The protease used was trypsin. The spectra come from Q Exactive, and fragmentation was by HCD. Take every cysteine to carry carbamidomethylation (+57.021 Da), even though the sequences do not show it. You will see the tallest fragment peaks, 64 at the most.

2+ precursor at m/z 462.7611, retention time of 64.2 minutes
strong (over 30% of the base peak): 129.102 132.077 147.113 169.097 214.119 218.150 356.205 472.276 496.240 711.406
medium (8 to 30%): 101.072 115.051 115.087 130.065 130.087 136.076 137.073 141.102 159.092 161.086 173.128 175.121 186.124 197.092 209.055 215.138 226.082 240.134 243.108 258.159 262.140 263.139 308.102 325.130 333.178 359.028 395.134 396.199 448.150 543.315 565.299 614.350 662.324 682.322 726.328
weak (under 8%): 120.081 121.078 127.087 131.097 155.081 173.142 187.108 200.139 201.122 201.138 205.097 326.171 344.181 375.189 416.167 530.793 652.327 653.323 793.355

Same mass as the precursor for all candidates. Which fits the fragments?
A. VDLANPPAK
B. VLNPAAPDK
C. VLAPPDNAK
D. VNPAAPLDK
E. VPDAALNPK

Option D, VNPAAPLDK. Count the b and y ions that match: 2 for A, 2 for B, 2 for C, 8 for D and 1 for E.

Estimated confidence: almost certain, 99%
Peaks accounted for: 356.205 -> y(7)²⁺; 711.406 -> y(7); 472.276 -> y(4); 129.102 -> y(1)-H2O; 214.119 -> b(2); 147.113 -> y(1); 543.315 -> y(5); 130.087 -> y(1)-NH3; 614.350 -> y(6); 197.092 -> b(2)-NH3; 240.134 -> int. PAA; 262.140 -> y(2); 565.299 -> int. PAAPLD; 186.124 -> a(2); 326.171 -> int. PLD